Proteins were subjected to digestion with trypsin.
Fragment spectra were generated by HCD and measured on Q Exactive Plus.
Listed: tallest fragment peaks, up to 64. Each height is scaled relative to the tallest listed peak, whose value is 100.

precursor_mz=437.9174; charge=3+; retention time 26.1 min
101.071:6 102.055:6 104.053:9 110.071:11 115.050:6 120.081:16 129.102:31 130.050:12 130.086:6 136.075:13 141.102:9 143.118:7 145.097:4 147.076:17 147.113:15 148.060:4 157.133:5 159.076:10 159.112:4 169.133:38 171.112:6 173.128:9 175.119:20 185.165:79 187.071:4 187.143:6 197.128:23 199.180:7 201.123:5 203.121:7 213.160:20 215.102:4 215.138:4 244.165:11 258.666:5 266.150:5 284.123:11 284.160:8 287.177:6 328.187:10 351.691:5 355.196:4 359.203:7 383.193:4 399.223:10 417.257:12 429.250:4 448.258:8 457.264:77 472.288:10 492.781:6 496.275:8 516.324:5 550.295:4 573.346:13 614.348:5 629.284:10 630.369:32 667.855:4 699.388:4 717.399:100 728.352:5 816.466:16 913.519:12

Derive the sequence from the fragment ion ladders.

The precursor at m/z 437.9174, charge 3+, has a neutral mass of 1310.730 Da.

For the y series, read from the C-terminus and start from water plus a proton (19.018):
y1 175.119: +156.101 = R
y(n) 417.257: +242.138 = a gap that fits E + L/I, or K + N (order open)
y(n) 516.324: +99.067 = V
y(n) 573.346: +57.022 = G
y(n) 630.369: +57.023 = G
y(n) 717.399: +87.030 = S
y(n) 816.466: +99.067 = V
y(n) 913.519: +97.053 = P
Going from the last y ion to the whole peptide (MH+): 398.22 = residues not identified by this step

Reading the b ions from the N-terminus, with a proton (1.007) as the start:
b2 213.160: +212.153 = a gap that fits L/I + V (order open)
b3 328.187: +115.027 = D
b4 399.223: +71.036 = A
b5 496.275: +97.052 = P

What the steps support is <212.153>DAPVSGGV<242.138>R; they leave the rest open.

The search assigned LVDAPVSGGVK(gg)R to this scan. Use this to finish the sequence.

Gap 212.153 -> LV (212.152)
Gap 242.138 -> K(gg) (242.138)
Calculated mass 1310.731 Da; observed 1310.730 Da.

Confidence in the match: 0.99
Assignments: y(1)+ 175.119; y(2)+ 417.257; y(3)+ 516.324; y(3)++ 258.666; y(4)+ 573.346; y(4)++ 287.177; y(5)+ 630.369; y(6)+ 717.399; y(6)++ 359.203; y(7)+ 816.466; y(8)+ 913.519; y(8)++ 457.264; y(9)++ 492.781; y(10)++ 550.295; b(2)+ 213.160; b(3)+ 328.187; b(4)+ 399.223; b(5)+ 496.275; y(6)-H2O+ 699.388; y(8)-H2O++ 448.258; a(2)+ 185.165; int(GG) 115.050; int(DA-CO) 159.076; int(PV-CO) 169.133; int(DA) 187.071; int(PV) 197.128; int(VD) 215.102; int(PVS-H2O) 266.150; int(DAP) 284.123; int(PVS) 284.160; int(APVS) 355.196; int(VDAP) 383.193